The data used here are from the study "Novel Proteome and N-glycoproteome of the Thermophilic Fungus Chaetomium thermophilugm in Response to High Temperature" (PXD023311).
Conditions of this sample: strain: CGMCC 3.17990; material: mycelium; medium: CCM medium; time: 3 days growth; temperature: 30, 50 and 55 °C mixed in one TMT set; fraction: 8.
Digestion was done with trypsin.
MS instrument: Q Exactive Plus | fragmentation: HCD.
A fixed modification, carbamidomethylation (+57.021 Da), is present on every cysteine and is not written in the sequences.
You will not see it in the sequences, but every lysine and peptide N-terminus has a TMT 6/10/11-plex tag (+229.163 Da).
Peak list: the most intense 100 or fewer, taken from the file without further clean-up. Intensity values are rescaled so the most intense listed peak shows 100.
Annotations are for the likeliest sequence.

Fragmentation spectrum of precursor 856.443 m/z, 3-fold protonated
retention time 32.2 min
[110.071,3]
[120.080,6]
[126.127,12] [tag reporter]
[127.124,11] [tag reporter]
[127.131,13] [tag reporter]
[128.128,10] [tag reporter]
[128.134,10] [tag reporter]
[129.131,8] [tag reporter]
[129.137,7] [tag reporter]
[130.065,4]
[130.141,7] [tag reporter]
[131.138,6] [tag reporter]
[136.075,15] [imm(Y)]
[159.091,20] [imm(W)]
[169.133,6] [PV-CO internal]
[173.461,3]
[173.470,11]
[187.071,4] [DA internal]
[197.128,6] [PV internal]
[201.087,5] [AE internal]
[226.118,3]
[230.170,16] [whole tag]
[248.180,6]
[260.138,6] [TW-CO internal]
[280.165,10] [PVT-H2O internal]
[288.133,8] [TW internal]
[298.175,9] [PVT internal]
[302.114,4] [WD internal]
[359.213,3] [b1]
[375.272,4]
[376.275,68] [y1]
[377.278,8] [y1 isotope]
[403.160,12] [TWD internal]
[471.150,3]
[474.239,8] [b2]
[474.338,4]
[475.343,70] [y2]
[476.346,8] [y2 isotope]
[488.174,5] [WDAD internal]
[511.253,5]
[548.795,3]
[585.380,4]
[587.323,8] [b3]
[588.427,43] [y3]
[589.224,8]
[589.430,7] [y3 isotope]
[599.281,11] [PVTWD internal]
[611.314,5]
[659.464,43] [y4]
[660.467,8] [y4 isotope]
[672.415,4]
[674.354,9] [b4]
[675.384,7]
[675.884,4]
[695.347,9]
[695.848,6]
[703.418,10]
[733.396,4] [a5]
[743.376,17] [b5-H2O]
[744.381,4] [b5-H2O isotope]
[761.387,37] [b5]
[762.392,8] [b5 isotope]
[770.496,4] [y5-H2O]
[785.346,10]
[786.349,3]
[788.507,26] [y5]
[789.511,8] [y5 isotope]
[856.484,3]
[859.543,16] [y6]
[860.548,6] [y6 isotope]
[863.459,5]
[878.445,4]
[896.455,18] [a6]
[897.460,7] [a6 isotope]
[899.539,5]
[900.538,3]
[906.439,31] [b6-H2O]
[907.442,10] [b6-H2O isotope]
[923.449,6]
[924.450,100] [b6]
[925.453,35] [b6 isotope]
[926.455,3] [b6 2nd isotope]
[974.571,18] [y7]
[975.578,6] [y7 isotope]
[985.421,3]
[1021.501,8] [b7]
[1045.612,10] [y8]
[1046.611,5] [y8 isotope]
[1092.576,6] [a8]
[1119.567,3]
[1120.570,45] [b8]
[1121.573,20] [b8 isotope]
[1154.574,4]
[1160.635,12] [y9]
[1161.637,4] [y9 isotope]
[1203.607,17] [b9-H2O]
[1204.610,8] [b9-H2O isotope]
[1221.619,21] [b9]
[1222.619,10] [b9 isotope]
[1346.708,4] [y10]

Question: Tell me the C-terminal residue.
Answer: K (lysine).

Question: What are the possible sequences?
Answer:
- EDLSSYPVTWDADAEALVK - 99%

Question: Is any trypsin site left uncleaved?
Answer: No.

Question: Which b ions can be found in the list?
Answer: b1, b2, b3, b4, b5, b6, b7, b8 and b9.

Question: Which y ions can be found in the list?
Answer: y1, y2, y3, y4, y5, y6, y7, y8, y9 and y10.

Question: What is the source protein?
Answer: Pantoate--beta-alanine ligase (CTHT_0031170, G0S4J3, Chaetomium thermophilum), residues 88 to 106.